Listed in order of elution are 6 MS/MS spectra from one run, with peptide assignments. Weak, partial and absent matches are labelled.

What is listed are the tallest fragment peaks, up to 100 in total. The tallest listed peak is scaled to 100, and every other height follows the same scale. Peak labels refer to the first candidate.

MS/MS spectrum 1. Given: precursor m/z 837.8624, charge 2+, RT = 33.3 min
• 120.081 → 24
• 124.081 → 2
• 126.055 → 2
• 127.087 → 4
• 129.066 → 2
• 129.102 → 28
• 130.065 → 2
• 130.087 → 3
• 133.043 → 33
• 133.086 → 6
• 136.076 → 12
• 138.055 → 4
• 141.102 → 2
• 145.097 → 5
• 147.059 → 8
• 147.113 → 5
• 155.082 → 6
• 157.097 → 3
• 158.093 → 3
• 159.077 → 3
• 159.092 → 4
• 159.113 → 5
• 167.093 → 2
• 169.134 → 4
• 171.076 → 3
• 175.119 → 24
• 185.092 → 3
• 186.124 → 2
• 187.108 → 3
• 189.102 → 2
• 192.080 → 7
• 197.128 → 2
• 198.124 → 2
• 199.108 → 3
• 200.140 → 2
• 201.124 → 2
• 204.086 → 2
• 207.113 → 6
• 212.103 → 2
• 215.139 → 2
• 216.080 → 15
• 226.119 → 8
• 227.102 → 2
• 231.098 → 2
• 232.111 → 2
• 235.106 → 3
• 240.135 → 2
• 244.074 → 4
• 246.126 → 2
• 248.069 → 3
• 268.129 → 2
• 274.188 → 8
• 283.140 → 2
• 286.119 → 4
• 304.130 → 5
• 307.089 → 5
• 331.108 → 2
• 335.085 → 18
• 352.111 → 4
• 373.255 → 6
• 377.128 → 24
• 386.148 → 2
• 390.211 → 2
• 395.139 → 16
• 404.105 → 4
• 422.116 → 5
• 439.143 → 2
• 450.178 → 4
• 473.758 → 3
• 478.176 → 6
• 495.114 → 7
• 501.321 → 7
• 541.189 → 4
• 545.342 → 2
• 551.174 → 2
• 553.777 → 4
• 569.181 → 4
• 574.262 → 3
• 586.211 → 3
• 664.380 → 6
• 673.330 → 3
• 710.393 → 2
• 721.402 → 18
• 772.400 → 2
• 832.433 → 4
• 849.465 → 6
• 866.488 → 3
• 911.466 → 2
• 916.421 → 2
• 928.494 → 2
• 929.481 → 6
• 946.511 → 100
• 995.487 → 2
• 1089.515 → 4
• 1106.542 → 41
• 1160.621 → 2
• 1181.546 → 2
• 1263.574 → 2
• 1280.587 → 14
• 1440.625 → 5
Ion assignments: 120.081 (imm. F) | 133.043 (imm. C(cam)) | 136.076 (imm. Y) | 158.093 (y(1)-NH3) | 175.119 (y(1)) | 198.124 (PQ-CO internal) | 226.119 (PQ internal) | 248.069 (SC[Carbamidomethyl] internal) | 274.188 (y(2)) | 283.140 (PQG internal) | 373.255 (y(3)) | 386.148 (C[Carbamidomethyl]PQ internal) | 473.758 (y(8)^2) | 501.321 (y(4)) | 541.189 (a(4)) | 551.174 (b(4)-H2O) | 553.777 (y(9)^2) | 569.181 (b(4)) | 574.262 (PQGYQ internal) | 664.380 (y(5)) | 673.330 (PQGYQV internal) | 721.402 (y(6)) | 832.433 (y(7)-NH3) | 849.465 (y(7)) | 929.481 (y(8)-NH3) | 946.511 (y(8)) | 1089.515 (y(9)-NH3) | 1106.542 (y(9))
Best hit: [Carbamyl]-FSC[Carbamidomethyl]MC[Carbamidomethyl]PQGYQVVR
Match confidence: very high, 99%
Other candidates: none
Modified residues: carbamylation on the N-terminus, carbamidomethylation on C3 and carbamidomethylation on C5 | Protein's organism: Homo sapiens

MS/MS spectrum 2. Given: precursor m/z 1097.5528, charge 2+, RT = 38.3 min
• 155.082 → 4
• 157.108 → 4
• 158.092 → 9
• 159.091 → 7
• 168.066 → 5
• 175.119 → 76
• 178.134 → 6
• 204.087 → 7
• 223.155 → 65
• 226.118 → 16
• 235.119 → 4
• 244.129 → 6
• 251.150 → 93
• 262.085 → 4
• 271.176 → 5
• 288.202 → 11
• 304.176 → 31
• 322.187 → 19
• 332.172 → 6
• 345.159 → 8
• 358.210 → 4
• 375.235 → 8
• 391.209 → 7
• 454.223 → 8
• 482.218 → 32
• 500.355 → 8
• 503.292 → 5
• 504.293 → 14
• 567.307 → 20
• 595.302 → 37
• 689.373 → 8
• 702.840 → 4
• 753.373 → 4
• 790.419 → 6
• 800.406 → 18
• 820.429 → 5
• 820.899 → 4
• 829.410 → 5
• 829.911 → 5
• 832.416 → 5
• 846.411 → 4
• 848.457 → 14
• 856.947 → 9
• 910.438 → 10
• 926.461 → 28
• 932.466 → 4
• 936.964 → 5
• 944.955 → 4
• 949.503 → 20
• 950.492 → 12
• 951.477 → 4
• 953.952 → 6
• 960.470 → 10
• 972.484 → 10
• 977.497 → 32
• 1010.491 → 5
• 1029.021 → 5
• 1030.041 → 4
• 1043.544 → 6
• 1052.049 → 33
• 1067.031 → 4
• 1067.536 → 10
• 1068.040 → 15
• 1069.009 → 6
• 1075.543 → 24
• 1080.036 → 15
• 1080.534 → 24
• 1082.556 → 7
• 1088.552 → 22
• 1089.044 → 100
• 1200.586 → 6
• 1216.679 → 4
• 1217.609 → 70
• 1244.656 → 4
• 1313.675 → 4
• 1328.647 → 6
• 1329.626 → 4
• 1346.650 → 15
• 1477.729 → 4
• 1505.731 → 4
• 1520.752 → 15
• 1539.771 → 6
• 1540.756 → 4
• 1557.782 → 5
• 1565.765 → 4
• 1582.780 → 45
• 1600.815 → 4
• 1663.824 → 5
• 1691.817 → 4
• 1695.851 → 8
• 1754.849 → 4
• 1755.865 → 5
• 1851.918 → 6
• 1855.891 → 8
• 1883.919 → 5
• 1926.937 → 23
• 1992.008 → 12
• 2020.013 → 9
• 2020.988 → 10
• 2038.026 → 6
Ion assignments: 155.082 (PG internal) | 157.108 (y(1)-H2O) | 158.092 (y(1)-NH3) | 159.091 (imm. W) | 175.119 (y(1)) | 223.155 (a(2)) | 251.150 (b(2)) | 262.085 (C[Carbamidomethyl]T internal) | 271.176 (y(2)-NH3) | 288.202 (y(2)) | 304.176 (b(3)-H2O) | 322.187 (b(3)) | 345.159 (LAC[Carbamidomethyl] internal) | 358.210 (y(3)-NH3) | 375.235 (y(3)) | 454.223 (a(4)) | 482.218 (b(4)) | 503.292 (y(4)) | 567.307 (a(5)) | 595.302 (b(5)) | 689.373 (y(5)) | 702.840 (b(12)^2) | 753.373 (b(13)^2) | 790.419 (y(6)) | 800.406 (y(13)^2) | 846.411 (b(14)^2) | 848.457 (b(7)) | 856.947 (y(14)^2) | 910.438 (b(15)^2) | 936.964 (y(15)^2) | 944.955 (b(16)-H2O^2) | 949.503 (a(8)) | 953.952 (b(16)^2) | 960.470 (b(8)-NH3) | 972.484 (y(16)^2) | 977.497 (b(8)) | 1010.491 (b(17)^2) | 1029.021 (y(17)^2) | 1088.552 (prec-H2O^2) | 1089.044 (prec-NH3^2) | 1200.586 (y(10)-NH3) | 1217.609 (y(10)) | 1244.656 (b(11)) | 1328.647 (y(11)-H2O) | 1329.626 (y(11)-NH3) | 1346.650 (y(11)) | 1477.729 (a(13)) | 1505.731 (b(13)) | 1582.780 (y(13)-NH3) | 1663.824 (a(14)) | 1691.817 (b(14)) | 1695.851 (y(14)-NH3) | 1855.891 (y(15)-NH3) | 1926.937 (y(16)-NH3)
Best hit: HLAC[Carbamidomethyl]LPREPGLC[Carbamidomethyl]TWQSLR
Match confidence: very high, 99%
Other candidates: none
Modified residues: carbamidomethylation on C4 and carbamidomethylation on C12 | Protein's organism: Homo sapiens

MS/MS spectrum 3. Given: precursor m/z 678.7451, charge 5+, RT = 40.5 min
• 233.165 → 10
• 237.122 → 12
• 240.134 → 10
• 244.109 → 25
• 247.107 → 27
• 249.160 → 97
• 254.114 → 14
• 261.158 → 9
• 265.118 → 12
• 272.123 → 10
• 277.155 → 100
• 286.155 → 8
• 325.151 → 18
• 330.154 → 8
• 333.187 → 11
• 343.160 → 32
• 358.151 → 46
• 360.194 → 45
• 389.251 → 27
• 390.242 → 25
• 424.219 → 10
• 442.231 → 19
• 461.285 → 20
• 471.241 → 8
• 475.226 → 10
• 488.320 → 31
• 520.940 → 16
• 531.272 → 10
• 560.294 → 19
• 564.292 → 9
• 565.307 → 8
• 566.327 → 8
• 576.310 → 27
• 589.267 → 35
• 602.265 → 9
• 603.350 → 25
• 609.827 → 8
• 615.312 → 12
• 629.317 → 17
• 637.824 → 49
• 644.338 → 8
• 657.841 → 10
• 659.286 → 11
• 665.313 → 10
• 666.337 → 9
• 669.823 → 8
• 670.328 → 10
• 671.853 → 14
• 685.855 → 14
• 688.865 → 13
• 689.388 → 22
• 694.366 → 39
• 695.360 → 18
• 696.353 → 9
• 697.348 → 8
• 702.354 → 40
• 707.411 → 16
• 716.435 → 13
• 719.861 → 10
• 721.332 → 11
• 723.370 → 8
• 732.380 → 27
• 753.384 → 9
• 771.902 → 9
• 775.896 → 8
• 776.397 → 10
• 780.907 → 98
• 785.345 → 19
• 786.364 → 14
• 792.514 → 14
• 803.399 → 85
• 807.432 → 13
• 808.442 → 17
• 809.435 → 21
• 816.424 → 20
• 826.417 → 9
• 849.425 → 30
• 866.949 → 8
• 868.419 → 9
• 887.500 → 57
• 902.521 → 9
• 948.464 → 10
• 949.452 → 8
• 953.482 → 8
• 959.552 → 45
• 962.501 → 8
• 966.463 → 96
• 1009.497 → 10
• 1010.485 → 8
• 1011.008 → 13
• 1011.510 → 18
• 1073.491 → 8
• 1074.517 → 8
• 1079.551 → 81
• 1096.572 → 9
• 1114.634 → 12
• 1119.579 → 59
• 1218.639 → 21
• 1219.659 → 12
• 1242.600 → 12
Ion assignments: 254.114 (PSS-H2O internal) | 272.123 (PSS internal) | 343.160 (APSS internal) | 389.251 (y(4)) | 442.231 (PSSAV internal) | 488.320 (y(5)) | 520.940 (y(16)^3) | 560.294 (y(11)^2) | 602.265 (PSSAVC[Carbamidomethyl] internal) | 603.350 (y(6)) | 609.827 (y(12)^2) | 688.865 (y(14)^2) | 716.435 (y(7)) | 723.370 (y(15)-H2O^2) | 732.380 (y(15)^2) | 771.902 (y(16)-H2O^2) | 780.907 (y(16)^2) | 816.424 (y(17)^2) | 866.949 (y(18)^2) | 959.552 (y(10)) | 1119.579 (y(11)) | 1218.639 (y(12))
Best hit: [Carbamyl]-M[Oxidation]FKGPEKDIEFIYTAPSSAVC[Carbamidomethyl]GVSLDVGGKK
Match confidence: high, 90%
Other candidates: none
Modified residues: carbamylation on the N-terminus, oxidation on M1 and carbamidomethylation on C21 | Protein's organism: Homo sapiens
Looks chimeric with: IYLYTLNDNAR (2+), giving 277.155 (b(2)) | 390.242 (b(3)) | 475.226 (y(4)) | 589.267 (y(5)) | 702.354 (y(6)) | 803.399 (y(7)) | 966.463 (y(8)) | 1079.551 (y(9))

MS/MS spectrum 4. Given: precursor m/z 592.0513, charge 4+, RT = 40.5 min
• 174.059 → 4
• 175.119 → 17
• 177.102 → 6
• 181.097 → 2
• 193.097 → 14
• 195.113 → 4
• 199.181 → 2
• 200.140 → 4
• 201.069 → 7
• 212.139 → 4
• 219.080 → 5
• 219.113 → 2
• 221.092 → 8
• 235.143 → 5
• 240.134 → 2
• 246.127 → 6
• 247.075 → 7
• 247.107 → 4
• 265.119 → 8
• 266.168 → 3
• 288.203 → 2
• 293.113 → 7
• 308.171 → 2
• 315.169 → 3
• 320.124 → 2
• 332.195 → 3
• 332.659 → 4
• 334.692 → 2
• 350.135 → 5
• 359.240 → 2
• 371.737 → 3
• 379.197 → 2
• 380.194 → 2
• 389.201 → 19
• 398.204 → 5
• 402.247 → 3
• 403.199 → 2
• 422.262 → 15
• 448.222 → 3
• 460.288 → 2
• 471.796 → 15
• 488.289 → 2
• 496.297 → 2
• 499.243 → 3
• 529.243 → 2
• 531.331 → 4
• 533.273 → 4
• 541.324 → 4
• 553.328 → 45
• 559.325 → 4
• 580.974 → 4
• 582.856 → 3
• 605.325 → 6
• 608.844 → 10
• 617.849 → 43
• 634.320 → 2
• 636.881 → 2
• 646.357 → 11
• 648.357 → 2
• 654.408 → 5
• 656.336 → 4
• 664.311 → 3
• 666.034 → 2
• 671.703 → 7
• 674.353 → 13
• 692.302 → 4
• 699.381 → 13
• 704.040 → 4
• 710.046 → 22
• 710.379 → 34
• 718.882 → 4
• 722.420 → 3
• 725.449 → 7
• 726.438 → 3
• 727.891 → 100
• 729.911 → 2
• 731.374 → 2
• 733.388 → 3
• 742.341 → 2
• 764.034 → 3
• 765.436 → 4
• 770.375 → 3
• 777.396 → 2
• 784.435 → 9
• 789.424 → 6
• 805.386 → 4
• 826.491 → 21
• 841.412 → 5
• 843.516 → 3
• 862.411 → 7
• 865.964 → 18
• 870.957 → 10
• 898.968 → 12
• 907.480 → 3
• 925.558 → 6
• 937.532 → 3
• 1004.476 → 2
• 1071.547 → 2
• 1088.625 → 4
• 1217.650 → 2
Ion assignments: 174.059 (b(1)) | 175.119 (y(1)) | 193.097 (GY-CO internal) | 200.140 (AK internal) | 221.092 (GY internal) | 265.119 (YE-CO internal) | 288.203 (y(2)) | 293.113 (YE internal) | 350.135 (GYE internal) | 371.737 (y(6)^2) | 402.247 (y(3)) | 422.262 (y(7)^2) | 471.796 (y(8)^2) | 541.324 (y(4)-NH3) | 553.328 (y(9)^2) | 608.844 (y(10)-H2O^2) | 617.849 (y(10)^2) | 654.408 (y(5)-NH3) | 699.381 (y(11)^2) | 718.882 (y(12)-H2O^2) | 727.891 (y(12)^2) | 731.374 (y(18)^3) | 784.435 (y(13)^2) | 826.491 (y(7)-NH3) | 843.516 (y(7)) | 865.964 (y(14)^2) | 925.558 (y(8)-NH3) | 1088.625 (y(9)-NH3)
Best hit: [Acetyl]-MDAKM[Oxidation]YLGYEYVTAIRNLR
Match confidence: moderate, 80%
Other candidates: [Acetyl]-M[Oxidation]DAKMYLGYEYVTAIRNLR (very low, 10%)
The doubt is over which residue is modified.
Protein's organism: Homo sapiens

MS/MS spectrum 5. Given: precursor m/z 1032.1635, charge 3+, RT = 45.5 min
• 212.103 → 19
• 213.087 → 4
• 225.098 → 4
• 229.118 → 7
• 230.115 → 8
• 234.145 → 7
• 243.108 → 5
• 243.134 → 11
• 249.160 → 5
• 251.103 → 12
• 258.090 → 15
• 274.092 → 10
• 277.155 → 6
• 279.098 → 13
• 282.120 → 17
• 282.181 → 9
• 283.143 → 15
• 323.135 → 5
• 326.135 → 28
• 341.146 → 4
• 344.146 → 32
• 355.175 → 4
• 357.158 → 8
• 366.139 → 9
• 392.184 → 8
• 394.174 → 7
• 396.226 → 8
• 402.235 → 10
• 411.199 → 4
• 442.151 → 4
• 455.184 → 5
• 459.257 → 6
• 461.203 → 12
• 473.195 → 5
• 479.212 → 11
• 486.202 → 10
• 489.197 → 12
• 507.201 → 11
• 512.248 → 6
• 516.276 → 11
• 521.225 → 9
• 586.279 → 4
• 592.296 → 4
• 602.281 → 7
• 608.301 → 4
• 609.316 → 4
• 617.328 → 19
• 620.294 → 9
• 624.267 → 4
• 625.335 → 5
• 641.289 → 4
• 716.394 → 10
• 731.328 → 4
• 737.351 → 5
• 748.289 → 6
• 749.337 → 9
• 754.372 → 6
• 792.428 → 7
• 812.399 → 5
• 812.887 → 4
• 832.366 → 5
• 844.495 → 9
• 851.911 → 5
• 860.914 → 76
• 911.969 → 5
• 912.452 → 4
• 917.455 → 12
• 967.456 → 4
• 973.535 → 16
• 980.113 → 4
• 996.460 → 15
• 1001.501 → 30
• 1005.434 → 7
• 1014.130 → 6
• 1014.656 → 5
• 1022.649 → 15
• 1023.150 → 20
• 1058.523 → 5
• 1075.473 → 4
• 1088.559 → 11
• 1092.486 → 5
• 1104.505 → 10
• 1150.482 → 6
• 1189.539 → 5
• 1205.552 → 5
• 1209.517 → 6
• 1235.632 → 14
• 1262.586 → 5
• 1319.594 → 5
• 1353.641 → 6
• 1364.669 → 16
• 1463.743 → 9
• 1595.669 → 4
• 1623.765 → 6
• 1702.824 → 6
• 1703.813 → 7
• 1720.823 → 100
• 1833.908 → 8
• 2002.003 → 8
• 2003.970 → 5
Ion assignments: 212.103 (NP internal) | 229.118 (b(2)) | 230.115 (TQ internal) | 243.108 (QN internal) | 243.134 (LE internal) | 249.160 (YL-CO internal) | 251.103 (DY-CO internal) | 258.090 (PC[Carbamidomethyl] internal) | 277.155 (YL internal) | 279.098 (DY internal) | 282.181 (PAL internal) | 283.143 (NPA internal) | 326.135 (b(3)-H2O) | 344.146 (b(3)) | 357.158 (PC[Carbamidomethyl]V internal) | 392.184 (DYL internal) | 396.226 (NPAL internal) | 402.235 (y(4)) | 411.199 (QNPA internal) | 459.257 (y(5)) | 486.202 (PC[Carbamidomethyl]VE internal) | 489.197 (b(4)-H2O) | 516.276 (y(6)) | 521.225 (DYLE internal) | 592.296 (a(5)) | 602.281 (b(5)-H2O) | 609.316 (y(12)-H2O^2) | 617.328 (y(7)) | 620.294 (b(5)) | 716.394 (y(8)) | 731.328 (b(6)-H2O) | 749.337 (b(6)) | 832.366 (b(7)-H2O) | 844.495 (y(9)) | 851.911 (y(16)-H2O^2) | 860.914 (y(16)^2) | 917.455 (y(17)^2) | 973.535 (y(10)) | 1001.501 (y(19)^2) | 1058.523 (y(20)^2) | 1088.559 (y(11)) | 1092.486 (b(9)) | 1189.539 (b(10)) | 1235.632 (y(12)) | 1364.669 (y(13)) | 1463.743 (y(14)) | 1623.765 (y(15)) | 1702.824 (y(16)-H2O) | 1703.813 (y(16)-NH3) | 1720.823 (y(16)) | 1833.908 (y(17)) | 2002.003 (y(19))
Best hit: EVDYLETQNPALPC[Carbamidomethyl]VEFDEKVTGGPGTK via the M+1 peak
Match confidence: high, 90%
Other candidates: none
Modified residues: carbamidomethylation on C14 | Protein's organism: Homo sapiens

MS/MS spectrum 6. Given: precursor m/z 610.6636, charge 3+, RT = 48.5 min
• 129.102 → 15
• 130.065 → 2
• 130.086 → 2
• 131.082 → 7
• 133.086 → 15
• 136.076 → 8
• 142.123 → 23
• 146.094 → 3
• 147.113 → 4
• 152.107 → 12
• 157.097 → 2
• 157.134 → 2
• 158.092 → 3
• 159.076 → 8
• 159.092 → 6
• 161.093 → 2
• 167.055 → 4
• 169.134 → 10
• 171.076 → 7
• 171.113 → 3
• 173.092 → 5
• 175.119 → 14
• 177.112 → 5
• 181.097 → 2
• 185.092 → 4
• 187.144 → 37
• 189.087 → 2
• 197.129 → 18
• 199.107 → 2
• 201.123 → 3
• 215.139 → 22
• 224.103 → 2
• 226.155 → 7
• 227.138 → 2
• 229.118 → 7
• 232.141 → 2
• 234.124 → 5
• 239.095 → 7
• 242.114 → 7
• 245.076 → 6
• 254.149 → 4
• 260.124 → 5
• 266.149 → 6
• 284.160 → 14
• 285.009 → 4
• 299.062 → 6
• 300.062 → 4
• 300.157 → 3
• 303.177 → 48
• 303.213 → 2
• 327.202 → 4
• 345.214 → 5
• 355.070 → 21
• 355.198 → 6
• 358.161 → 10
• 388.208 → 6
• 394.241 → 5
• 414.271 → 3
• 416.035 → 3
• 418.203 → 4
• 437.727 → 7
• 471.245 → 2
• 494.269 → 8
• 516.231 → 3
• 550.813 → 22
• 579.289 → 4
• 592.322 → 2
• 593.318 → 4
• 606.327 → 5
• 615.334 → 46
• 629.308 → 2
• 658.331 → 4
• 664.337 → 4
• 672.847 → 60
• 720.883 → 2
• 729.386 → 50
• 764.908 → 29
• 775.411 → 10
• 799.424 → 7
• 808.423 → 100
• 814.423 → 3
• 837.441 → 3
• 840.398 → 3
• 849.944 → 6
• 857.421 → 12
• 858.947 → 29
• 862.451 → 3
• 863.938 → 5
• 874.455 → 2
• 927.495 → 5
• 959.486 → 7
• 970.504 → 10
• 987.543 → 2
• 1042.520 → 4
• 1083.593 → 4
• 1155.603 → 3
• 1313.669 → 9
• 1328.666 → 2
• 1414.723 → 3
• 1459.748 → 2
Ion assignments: 131.082 (SA-CO internal) | 158.092 (y(1)-NH3) | 159.076 (SA internal) | 161.093 (TS-CO internal) | 171.076 (TS-H2O internal) | 173.092 (AT internal) | 175.119 (y(1)) | 187.144 (a(2)) | 189.087 (TS internal) | 197.129 (b(2)-H2O) | 201.123 (LD-CO internal) | 215.139 (b(2)) | 229.118 (LD internal) | 232.141 (y(2)) | 242.114 (TSA-H2O internal) | 245.076 (DE internal) | 260.124 (TSA internal) | 284.160 (b(3)-H2O) | 300.157 (ALD internal) | 303.177 (y(3)) | 355.198 (b(4)-H2O) | 358.161 (LDE internal) | 418.203 (y(4)) | 437.727 (y(8)^2) | 471.245 (LDEL internal) | 494.269 (y(9)^2) | 550.813 (y(10)^2) | 606.327 (y(11)-H2O^2) | 615.334 (y(11)^2) | 658.331 (y(6)-NH3) | 664.337 (y(12)-NH3^2) | 672.847 (y(12)^2) | 720.883 (y(13)-NH3^2) | 729.386 (y(13)^2) | 764.908 (y(14)^2) | 799.424 (y(15)-H2O^2) | 808.423 (y(15)^2) | 849.944 (y(16)-H2O^2) | 857.421 (y(8)-NH3) | 858.947 (y(16)^2) | 874.455 (y(8)) | 970.504 (y(9)-NH3) | 987.543 (y(9)) | 1083.593 (y(10)-NH3)
Best hit: LTSALDELLQATRDAGR
Match confidence: very high, 99%
Other candidates: none
Modified residues: none | Protein's organism: Homo sapiens

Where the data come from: This sample is of Homo sapiens origin. Recorded for this sample: strain: primary adipose-derived stem cells; medium: StemPro E8 serum- and albumin-free medium; time: 24 h preconditioning; method: nanoUPLC C18 reversed phase, Q Exactive Plus, positive mode, label-free. The digest was prepared with trypsin. The experiment used HCD for fragmentation.